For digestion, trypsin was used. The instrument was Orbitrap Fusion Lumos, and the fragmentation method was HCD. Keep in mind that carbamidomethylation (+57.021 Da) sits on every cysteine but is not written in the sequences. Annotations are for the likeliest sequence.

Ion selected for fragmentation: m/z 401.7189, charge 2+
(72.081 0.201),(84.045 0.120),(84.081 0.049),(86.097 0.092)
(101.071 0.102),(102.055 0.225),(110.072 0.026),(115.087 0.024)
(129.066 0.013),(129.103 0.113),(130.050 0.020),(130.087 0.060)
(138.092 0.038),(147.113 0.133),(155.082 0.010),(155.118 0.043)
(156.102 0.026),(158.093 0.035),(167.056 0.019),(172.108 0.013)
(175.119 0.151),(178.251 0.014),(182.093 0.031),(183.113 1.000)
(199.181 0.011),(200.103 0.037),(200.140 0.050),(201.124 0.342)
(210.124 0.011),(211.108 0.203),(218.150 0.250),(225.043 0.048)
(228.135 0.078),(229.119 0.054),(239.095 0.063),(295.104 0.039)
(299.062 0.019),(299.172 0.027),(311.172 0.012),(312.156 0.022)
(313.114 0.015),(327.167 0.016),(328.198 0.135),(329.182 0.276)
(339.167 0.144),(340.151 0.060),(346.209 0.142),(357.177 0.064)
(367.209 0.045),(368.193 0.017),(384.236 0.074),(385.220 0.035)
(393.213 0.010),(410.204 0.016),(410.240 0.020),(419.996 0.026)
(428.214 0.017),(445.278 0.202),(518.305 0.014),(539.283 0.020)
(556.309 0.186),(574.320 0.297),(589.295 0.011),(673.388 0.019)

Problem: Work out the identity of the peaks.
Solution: {"147.11": "y1 +K", "218.15": "y2 +A", "346.21": "y3 +Q", "445.28": "y4 +V", "574.32": "y5 +E", "673.39": "y6 +V", "229.12": "b2 +EV", "129.10": "y1-H2O", "130.09": "y1-NH3", "200.14": "y2-H2O", "328.20": "y3-H2O", "329.18": "y3-NH3", "556.31": "y5-H2O", "211.11": "b2-H2O", "340.15": "b3-H2O", "102.06": "a1", "201.12": "a2", "172.11": "int(QA-CO)", "200.10": "int(QA)", "228.14": "int(VQ)", "299.17": "int(VQA)", "339.17": "int(EVQ-H2O)", "357.18": "int(EVQ)", "428.21": "int(EVQA)", "72.08": "imm(V)", "84.05": "imm(E-H2O)", "84.08": "imm(K-NH3)", "101.07": "imm(Q)"}

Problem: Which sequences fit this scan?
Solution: EVEVQAK
Probability correct: 99%

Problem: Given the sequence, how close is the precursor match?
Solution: The calculated m/z is 401.7189, so the error is 0.0 ppm.

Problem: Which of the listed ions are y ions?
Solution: y1, y2, y3, y4, y5 and y6.

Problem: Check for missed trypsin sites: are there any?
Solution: None were missed.

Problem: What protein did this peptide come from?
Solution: pre-rRNA 2'-O-ribose RNA methyltransferase FTSJ3 (FTSJ3, Q8IY81), residues 219 to 225.